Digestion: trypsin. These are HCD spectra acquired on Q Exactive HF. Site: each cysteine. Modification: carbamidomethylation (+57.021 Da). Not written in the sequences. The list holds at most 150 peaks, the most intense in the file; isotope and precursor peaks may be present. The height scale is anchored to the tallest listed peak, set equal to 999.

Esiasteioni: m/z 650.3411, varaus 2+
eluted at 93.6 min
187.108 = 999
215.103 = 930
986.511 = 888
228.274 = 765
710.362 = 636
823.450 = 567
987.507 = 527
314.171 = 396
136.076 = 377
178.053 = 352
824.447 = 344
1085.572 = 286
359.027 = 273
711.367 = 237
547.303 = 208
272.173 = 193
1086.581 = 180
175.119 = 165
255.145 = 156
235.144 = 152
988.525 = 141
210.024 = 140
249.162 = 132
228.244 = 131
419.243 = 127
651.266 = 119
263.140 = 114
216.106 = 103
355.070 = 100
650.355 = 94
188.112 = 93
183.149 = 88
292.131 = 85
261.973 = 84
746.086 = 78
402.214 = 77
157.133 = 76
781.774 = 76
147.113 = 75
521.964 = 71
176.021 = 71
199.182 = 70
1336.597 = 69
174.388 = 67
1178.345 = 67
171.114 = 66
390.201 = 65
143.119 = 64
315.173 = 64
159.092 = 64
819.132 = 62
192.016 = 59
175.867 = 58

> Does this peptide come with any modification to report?
No reportable modification.

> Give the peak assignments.
136.076  Imm-Y
175.119  y1
187.108  a2
188.112  a2+i
215.103  b2
216.106  b2+i
235.144  int. VY-CO
255.145  y2-NH3
263.140  int. VY
272.173  y2
292.131  int. YQ
314.171  b3
315.173  b3+i
402.214  y3-NH3
419.243  y3
547.303  y4
710.362  y5
711.367  y5+i
823.450  y6
824.447  y6+i
986.511  y7
987.507  y7+i
1085.572  y8
1086.581  y8+i

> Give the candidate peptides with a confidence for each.
DVVYLYQFPR - almost certain, 99%